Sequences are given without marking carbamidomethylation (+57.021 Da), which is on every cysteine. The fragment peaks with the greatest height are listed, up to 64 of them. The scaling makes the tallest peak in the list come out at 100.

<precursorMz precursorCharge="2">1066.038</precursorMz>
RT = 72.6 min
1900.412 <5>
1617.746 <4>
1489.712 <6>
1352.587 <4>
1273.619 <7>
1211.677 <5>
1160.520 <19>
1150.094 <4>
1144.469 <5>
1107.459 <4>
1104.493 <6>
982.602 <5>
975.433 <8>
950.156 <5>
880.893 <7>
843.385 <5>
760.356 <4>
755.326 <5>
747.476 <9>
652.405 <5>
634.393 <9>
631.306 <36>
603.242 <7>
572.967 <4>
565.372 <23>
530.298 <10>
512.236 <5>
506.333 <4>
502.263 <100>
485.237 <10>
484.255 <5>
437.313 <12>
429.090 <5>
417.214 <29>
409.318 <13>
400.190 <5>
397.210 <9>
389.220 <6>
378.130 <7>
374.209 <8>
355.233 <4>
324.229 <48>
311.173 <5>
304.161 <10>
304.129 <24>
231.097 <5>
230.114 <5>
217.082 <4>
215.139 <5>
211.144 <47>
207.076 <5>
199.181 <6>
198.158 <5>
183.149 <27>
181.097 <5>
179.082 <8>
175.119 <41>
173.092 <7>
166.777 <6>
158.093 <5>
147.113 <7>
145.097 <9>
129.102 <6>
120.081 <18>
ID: [Carbamyl]-YPLLLQSIGQNTEEPTER - very strong, 99%
Mods: carbamylation on the N-terminus
Chemical formula: C92H147N25O33
Calculated mass: 2130.0593 Da
Matched intensity: 66%
From protein: Rho guanine nucleotide exchange factor 1 (ARHGEF1, Q92888)
Protein positions: 568-585
Protein's organism: Homo sapiens
Stretches of unproven order: L5-I8, G9-Q10, N11-E13, P15-T16
Assigned peaks: [(175.119, "y1 +R"), (304.161, "y2 +E"), (502.263, "y4 +PT"), (631.306, "y5 +E"), (975.433, "y8 +NTE"), (1160.520, "y10 +GQ"), (207.076, "b1 +[Carbamyl]-Y"), (304.129, "b2 +P"), (417.214, "b3 +L"), (530.298, "b4 +L"), (158.093, "y1-17"), (484.255, "y4-18"), (485.237, "y4-17"), (843.385, "y7-18"), (179.082, "a1"), (389.220, "a3"), (183.149, "int(PL-28)"), (211.144, "int(PL)"), (231.097, "int(TE)"), (324.229, "int(PLL)"), (355.233, "int(LLQ)"), (437.313, "int(PLLL)"), (565.372, "int(PLLLQ)"), (652.405, "int(PLLLQS)")]

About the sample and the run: Sample organism: Homo sapiens. Sample details: clinical group: histologically normal; time: adult; material: CD4+ T cells; extract: basic reversed-phase peptide fractionation; method: basic reversed-phase fractionation, LTQ Orbitrap Velos; fraction: 15. The protease used was trypsin. Spectra were acquired by HCD fragmentation.